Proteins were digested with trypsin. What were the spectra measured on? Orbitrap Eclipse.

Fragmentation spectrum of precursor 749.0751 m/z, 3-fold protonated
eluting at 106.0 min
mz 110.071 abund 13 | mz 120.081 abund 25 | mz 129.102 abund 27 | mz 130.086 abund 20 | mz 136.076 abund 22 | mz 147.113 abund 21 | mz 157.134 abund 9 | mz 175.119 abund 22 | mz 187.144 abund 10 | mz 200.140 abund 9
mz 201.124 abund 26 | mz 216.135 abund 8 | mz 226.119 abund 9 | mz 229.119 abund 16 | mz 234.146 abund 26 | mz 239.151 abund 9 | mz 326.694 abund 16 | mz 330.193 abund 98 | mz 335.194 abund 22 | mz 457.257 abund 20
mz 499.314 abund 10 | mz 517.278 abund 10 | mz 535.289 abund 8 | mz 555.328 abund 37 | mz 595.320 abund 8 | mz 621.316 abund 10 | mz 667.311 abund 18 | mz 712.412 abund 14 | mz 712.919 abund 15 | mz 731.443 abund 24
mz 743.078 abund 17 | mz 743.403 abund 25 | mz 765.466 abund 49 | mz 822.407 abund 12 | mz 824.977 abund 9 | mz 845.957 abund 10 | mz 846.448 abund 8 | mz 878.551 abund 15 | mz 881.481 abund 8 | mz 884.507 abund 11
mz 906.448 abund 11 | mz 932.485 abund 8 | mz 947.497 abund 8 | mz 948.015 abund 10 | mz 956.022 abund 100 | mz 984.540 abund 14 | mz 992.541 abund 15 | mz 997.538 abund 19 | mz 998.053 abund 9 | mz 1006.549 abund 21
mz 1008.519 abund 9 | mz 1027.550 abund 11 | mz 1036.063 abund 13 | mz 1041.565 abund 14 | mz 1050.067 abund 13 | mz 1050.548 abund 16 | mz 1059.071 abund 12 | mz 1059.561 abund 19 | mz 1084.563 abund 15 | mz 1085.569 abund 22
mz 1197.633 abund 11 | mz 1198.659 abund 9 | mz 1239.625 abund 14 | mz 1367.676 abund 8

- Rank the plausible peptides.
  VRDLAPLLQFNRPQFDTSK
P(correct): 99%

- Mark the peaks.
  120.081	b2-NH3++
129.102	y1-H2O
130.086	y1-NH3
147.113	y1
201.124	int DL-CO
216.135	y2-H2O
226.119	int PQ
229.119	int DL
234.146	y2
239.151	b2-NH3
326.694	b6++
335.194	y3
555.328	b5
712.412	b12++
712.919	b12++ iso1
743.078	p-H2O+++
743.403	p-NH3+++
765.466	b7
822.407	y7
824.977	b14++
845.957	y14++
878.551	b8
881.481	y15++
947.497	b16-NH3++
956.022	b16++
997.538	b17-H2O++
1006.549	b17++
1041.565	b18-NH3++
1050.067	b18++
1239.625	y10
1367.676	y11

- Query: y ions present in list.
  y1, y2, y3, y7, y10, y11, y14 and y15.

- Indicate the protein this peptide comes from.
  Putative L-lactate dehydrogenase (lldD, P9WND5), residues 10 to 28.

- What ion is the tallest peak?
  The ion observed at m/z 956.022 is b16++. It represents the first 16 residues (VRDLAPLLQFNRPQFD), charge 2+.